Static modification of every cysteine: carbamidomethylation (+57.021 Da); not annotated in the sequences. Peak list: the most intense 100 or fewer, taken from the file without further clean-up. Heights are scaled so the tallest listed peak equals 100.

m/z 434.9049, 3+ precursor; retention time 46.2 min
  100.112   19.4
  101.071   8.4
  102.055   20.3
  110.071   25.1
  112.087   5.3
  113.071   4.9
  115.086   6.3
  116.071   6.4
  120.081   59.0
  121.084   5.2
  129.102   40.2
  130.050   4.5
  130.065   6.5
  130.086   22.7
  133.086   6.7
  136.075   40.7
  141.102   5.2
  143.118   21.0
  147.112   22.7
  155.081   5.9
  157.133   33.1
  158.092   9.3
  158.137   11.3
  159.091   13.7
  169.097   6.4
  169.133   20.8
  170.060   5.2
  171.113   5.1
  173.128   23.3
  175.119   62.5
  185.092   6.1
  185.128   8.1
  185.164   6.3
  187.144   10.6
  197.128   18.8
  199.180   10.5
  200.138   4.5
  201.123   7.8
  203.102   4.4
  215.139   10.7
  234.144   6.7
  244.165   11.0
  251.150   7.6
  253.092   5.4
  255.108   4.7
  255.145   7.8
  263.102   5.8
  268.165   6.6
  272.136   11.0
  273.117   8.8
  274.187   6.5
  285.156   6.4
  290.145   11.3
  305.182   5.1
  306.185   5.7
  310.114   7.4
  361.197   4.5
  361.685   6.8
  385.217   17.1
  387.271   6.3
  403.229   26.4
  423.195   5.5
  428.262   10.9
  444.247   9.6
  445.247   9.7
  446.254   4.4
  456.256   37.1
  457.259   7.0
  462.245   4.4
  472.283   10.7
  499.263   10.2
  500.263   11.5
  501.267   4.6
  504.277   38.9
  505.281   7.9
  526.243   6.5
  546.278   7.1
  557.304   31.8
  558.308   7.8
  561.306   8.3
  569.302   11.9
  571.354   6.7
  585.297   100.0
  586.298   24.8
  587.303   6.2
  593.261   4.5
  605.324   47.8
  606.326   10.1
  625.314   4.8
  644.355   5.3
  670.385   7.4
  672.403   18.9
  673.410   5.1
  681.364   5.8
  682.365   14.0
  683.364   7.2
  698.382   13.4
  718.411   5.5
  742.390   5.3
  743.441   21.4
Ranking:
#1 RDLAEITTLDR, probability 99%
Modified residues: none
Backbone bonds with an ion: 9 of 10
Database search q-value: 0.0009
Cleavage: one end was not made by the enzyme
Interpreted peaks: E immonium = 102.055 | R-NH3 immonium = 112.087 | y1-NH3 = 158.092 | y1 = 175.119 | b2-NH3 = 255.108 | b2 = 272.136 | y2-NH3 = 273.117 | y2 = 290.145 | b3 = 385.217 | y3 = 403.229 | a4 = 428.262 | b4 = 456.256 | b4 M+1 = 457.259 | y4 = 504.277 | y4 M+1 = 505.281 | a5 = 557.304 | a5 M+1 = 558.308 | b5 = 585.297 | b5 M+1 = 586.298 | b5 M+2 = 587.303 | y5 = 605.324 | y5 M+1 = 606.326 | a6 = 670.385 | b6 = 698.382 | y6 = 718.411

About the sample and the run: Species listed for the study: Mycobacterium tuberculosis and Homo sapiens. Recorded for this sample: extract: FASP tryptic digest. Enzymatic digestion was performed using trypsin. For these measurements the instrument was Q Exactive and fragmentation was done by HCD.